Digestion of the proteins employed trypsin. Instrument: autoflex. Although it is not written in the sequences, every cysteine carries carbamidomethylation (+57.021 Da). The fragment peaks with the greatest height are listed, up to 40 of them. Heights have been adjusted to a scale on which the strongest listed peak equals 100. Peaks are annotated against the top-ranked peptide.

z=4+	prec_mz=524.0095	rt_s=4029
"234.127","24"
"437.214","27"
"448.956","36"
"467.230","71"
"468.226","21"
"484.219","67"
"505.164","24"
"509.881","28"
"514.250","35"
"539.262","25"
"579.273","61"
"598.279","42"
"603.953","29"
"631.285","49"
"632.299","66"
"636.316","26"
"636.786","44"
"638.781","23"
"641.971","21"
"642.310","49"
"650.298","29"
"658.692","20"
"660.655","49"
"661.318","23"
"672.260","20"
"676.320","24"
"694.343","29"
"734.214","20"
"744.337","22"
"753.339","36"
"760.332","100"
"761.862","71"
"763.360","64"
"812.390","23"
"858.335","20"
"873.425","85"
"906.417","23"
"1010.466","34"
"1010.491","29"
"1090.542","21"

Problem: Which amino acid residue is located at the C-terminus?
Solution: Residue: arginine (R).

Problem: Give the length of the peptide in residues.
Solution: Residues: 17.

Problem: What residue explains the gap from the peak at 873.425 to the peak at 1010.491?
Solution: Gap 137.066: histidine (H), residue mass 137.059.

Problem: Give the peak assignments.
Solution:
484.219	y4
631.285	y5 +F
760.332	y6 +E
873.425	y7 +L
437.214	y7^2+
1010.491	y8 +H
579.273	y9^2+ +F
636.786	y10^2+ +D
761.862	y12^2+ +HL
812.390	y13^2+ +T
603.953	y14^3+ +W
660.655	y16^3+ +GL
753.339	y12-NH3^2+

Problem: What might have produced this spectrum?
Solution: IGLWTHLDFHLEFHGDR
Confidence in the match: 99%
Competing matches: nothing close

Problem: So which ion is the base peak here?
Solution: m/z 760.332 is due to y6, that is, the last 6 residues (EFHGDR), charge 1+.

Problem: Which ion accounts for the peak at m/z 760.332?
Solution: The annotation at m/z 760.332 is y6, which stands for the last 6 residues (EFHGDR), charge 1+.

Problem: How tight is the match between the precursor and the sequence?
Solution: By calculation the m/z is 524.0142, which means an error of -9.1 ppm.

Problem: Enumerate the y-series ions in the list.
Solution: y4, y5, y6, y7, y8, y9, y10, y12, y13, y14 and y16.